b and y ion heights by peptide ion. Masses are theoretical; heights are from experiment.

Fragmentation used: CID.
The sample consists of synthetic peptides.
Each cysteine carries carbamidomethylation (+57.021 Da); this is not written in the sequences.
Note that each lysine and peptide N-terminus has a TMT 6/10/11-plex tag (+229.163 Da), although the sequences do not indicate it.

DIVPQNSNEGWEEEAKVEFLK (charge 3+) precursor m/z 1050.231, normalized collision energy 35
  m/z 345.20 I 10 "b1"
  m/z 376.28 I 5 "y1"
  m/z 458.28 I 14 "b2"
  m/z 489.36 I 2 "y2"
  m/z 557.35 I 30 "b3"
  m/z 611.40 I 2 "y6++"
  m/z 636.43 I 8 "y3"
  m/z 646.92 I 8 "y7++"
  m/z 711.44 I 5 "y8++"
  m/z 765.47 I 6 "y4"
  m/z 775.96 I 7 "y9++"
  m/z 782.46 I 2 "b5"
  m/z 840.48 I 5 "y10++"
  m/z 864.54 I 11 "y5"
  m/z 896.50 I 1 "b6"
  m/z 933.52 I 2 "y11++"
  m/z 962.04 I 12 "y12++"
  m/z 1026.56 I 3 "y13++"
  m/z 1083.58 I 2 "y14++"
  m/z 1097.58 I 1 "b8"
  m/z 1127.09 I 3 "y15++"
  m/z 1143.08 I 8 "b16++"
  m/z 1184.12 I 10 "y16++"
  m/z 1192.61 I 7 "b17++"
  m/z 1221.80 I 2 "y6"
  m/z 1226.62 I 3 "b9"
  m/z 1257.13 I 8 "b18++"
  m/z 1292.83 I 2 "y7"
  m/z 1296.67 I 100 "y18++"
  m/z 1330.67 I 4 "b19++"
  m/z 1346.21 I 8 "y19++"
  m/z 1387.21 I 6 "b20++"
  m/z 1402.75 I 4 "y20++"
  m/z 1421.88 I 2 "y8"
  m/z 1469.72 I 1 "b11"
  m/z 1550.92 I 4 "y9"
  m/z 1598.76 I 2 "b12"
  m/z 1679.96 I 2 "y10"
  m/z 1727.81 I 2 "b13"
  m/z 1856.85 I 1 "b14"

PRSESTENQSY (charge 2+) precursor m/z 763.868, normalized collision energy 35
  m/z 269.11 I 2 "y2"
  m/z 397.17 I 1 "y3"
  m/z 444.24 I 2 "b6++"
  m/z 483.32 I 3 "b2"
  m/z 508.76 I 19 "b7++"
  m/z 511.21 I 3 "y4"
  m/z 565.79 I 14 "b8++"
  m/z 570.36 I 3 "b3"
  m/z 629.81 I 100 "b9++"
  m/z 640.26 I 2 "y5"
  m/z 673.33 I 89 "b10++"
  m/z 699.40 I 11 "b4"
  m/z 741.30 I 14 "y6"
  m/z 786.43 I 3 "b5"
  m/z 828.34 I 1 "y7"
  m/z 887.48 I 3 "b6"
  m/z 1016.52 I 19 "b7"
  m/z 1044.41 I 1 "y9"
  m/z 1130.56 I 15 "b8"
  m/z 1258.62 I 6 "b9"

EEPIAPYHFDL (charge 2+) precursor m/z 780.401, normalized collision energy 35
  m/z 359.21 I 4 "b1"
  m/z 488.26 I 14 "b2"
  m/z 531.26 I 15 "y4"
  m/z 583.81 I 69 "b8++"
  m/z 585.31 I 3 "b3"
  m/z 657.34 I 49 "b9++"
  m/z 694.32 I 2 "y5"
  m/z 698.39 I 25 "b4"
  m/z 714.85 I 100 "b10++"
  m/z 769.43 I 51 "b5"
  m/z 791.37 I 22 "y6"
  m/z 862.41 I 11 "y7"
  m/z 866.48 I 3 "b6"
  m/z 1029.55 I 48 "b7"
  m/z 1072.55 I 8 "y9"
  m/z 1166.60 I 5 "b8"
  m/z 1201.59 I 1 "y10"

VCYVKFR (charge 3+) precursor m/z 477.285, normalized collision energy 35
  m/z 175.12 I 15 "y1"
  m/z 322.19 I 6 "y2"
  m/z 329.24 I 9 "b1"
  m/z 389.76 I 3 "y4++"
  m/z 489.27 I 24 "b2"
  m/z 551.31 I 38 "y6++"
  m/z 554.83 I 94 "b5++"
  m/z 628.37 I 100 "b6++"
  m/z 652.33 I 35 "b3"
  m/z 751.40 I 6 "b4"

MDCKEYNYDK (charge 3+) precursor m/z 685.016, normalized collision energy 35
  m/z 361.21 I 5 "b1"
  m/z 376.28 I 52 "y1"
  m/z 476.24 I 59 "b2"
  m/z 491.30 I 9 "y2"
  m/z 497.27 I 10 "b4++"
  m/z 561.79 I 41 "b5++"
  m/z 636.27 I 4 "b3"
  m/z 643.32 I 27 "b6++"
  m/z 654.37 I 27 "y3"
  m/z 700.34 I 30 "b7++"
  m/z 709.39 I 5 "y7++"
  m/z 768.41 I 22 "y4"
  m/z 781.87 I 16 "b8++"
  m/z 789.41 I 100 "y8++"
  m/z 839.39 I 94 "b9++"
  m/z 846.92 I 23 "y9++"
  m/z 931.47 I 19 "y5"
  m/z 993.53 I 2 "b4"
  m/z 1060.51 I 3 "y6"
  m/z 1122.57 I 3 "b5"

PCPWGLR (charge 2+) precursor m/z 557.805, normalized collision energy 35
  m/z 175.12 I 34 "y1"
  m/z 288.20 I 4 "y2"
  m/z 327.22 I 4 "b1"
  m/z 345.22 I 10 "y3"
  m/z 394.70 I 4 "y6++"
  m/z 487.25 I 71 "b2"
  m/z 531.30 I 8 "y4"
  m/z 584.31 I 6 "b3"
  m/z 628.36 I 52 "y5"
  m/z 770.39 I 69 "b4"
  m/z 788.39 I 19 "y6"
  m/z 827.41 I 100 "b5"
  m/z 940.49 I 91 "b6"

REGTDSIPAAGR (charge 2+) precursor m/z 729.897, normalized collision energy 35
  m/z 374.21 I 1 "y4"
  m/z 386.27 I 9 "b1"
  m/z 438.22 I 6 "b6++"
  m/z 471.27 I 12 "y5"
  m/z 472.74 I 4 "y10++"
  m/z 494.77 I 4 "b7++"
  m/z 515.31 I 3 "b2"
  m/z 537.26 I 3 "y11++"
  m/z 543.29 I 2 "b8++"
  m/z 572.34 I 2 "b3"
  m/z 578.81 I 5 "b9++"
  m/z 584.35 I 5 "y6"
  m/z 614.33 I 6 "b10++"
  m/z 642.84 I 12 "b11++"
  m/z 671.38 I 100 "y7"
  m/z 673.38 I 5 "b4"
  m/z 786.41 I 3 "y8"
  m/z 788.41 I 91 "b5"
  m/z 875.44 I 3 "b6"
  m/z 944.48 I 9 "y10"
  m/z 988.53 I 12 "b7"
  m/z 1073.52 I 10 "y11"
  m/z 1156.62 I 2 "b9"
  m/z 1227.65 I 1 "b10"
  m/z 1284.67 I 8 "b11"

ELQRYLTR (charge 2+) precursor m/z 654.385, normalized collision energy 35
  m/z 276.17 I 5 "y2"
  m/z 359.21 I 48 "b1"
  m/z 378.73 I 19 "b4++"
  m/z 389.25 I 5 "y3"
  m/z 460.26 I 10 "b5++"
  m/z 472.30 I 19 "b2"
  m/z 475.28 I 100 "y7++"
  m/z 516.81 I 29 "b6++"
  m/z 552.31 I 38 "y4"
  m/z 567.33 I 71 "b7++"
  m/z 600.36 I 24 "b3"
  m/z 708.42 I 10 "y5"
  m/z 756.46 I 24 "b4"
  m/z 836.47 I 14 "y6"
  m/z 919.52 I 5 "b5"
  m/z 949.56 I 38 "y7"
  m/z 1032.60 I 14 "b6"
  m/z 1133.65 I 62 "b7"

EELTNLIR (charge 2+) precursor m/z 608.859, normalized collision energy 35
  m/z 175.12 I 17 "y1"
  m/z 258.17 I 1 "y4++"
  m/z 288.20 I 11 "y2"
  m/z 359.21 I 34 "b1"
  m/z 401.29 I 13 "y3"
  m/z 488.26 I 54 "b2"
  m/z 515.33 I 11 "y4"
  m/z 601.34 I 100 "b3"
  m/z 616.38 I 14 "y5"
  m/z 702.39 I 18 "b4"
  m/z 729.46 I 62 "y6"
  m/z 816.43 I 84 "b5"
  m/z 858.50 I 44 "y7"
  m/z 929.51 I 100 "b6"
  m/z 1042.60 I 80 "b7"